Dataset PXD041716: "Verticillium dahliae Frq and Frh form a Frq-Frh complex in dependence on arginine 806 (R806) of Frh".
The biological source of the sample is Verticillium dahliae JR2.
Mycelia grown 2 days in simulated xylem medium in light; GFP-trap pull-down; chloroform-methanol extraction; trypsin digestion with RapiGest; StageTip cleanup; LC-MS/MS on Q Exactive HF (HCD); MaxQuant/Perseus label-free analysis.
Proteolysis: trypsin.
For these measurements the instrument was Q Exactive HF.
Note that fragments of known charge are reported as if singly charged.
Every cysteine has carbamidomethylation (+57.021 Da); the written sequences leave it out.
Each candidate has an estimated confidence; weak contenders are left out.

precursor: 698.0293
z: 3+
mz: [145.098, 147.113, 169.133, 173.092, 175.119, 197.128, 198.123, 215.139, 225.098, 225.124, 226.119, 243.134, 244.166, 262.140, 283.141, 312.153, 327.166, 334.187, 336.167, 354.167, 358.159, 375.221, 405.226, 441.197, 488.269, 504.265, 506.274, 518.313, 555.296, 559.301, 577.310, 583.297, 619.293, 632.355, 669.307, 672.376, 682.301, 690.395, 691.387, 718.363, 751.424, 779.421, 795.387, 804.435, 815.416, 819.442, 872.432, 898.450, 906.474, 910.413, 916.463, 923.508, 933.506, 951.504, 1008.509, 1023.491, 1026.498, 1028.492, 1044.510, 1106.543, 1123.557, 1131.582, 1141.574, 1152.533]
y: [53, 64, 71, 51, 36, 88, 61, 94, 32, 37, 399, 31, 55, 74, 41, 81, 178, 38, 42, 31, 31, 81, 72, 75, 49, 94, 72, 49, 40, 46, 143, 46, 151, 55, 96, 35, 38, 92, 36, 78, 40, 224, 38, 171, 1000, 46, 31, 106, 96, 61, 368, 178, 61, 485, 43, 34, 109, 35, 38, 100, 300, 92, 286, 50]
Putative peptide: ATPVHAIGGFPQTPVDELDK
Confidence: confident, 99%
Formula: C94H146N24O30
Precursor mass error: +1.1 ppm
Share of listed intensity explained: 77%
Order taken from the database: A1-T2, P3-H5
Peaks accounted for:
147.113  y1
262.140  y2
375.221  y3
504.265  y4
619.293  y5
718.363  y6
815.416  y7
916.463  y8
1044.510  y9
1141.574  y10
173.092  b2
506.274  b5
577.310  b6
690.395  b7
804.435  b9
951.504  b10
898.450  y8-H2O
1123.557  y10-H2O
559.301  b6-H2O
672.376  b7-H2O
145.098  a2
923.508  a10
169.133  internal PV-CO
197.128  internal PV
198.123  internal PQ-CO
215.139  internal EL-CO
225.124  internal EL-H2O
226.119  internal PQ
243.134  internal EL
312.153  internal PVD
327.166  internal PQT
334.187  internal PVH
358.159  internal DEL
405.226  internal PVHA
441.197  internal PVDE
518.313  internal PVHAI
669.307  internal PVDELD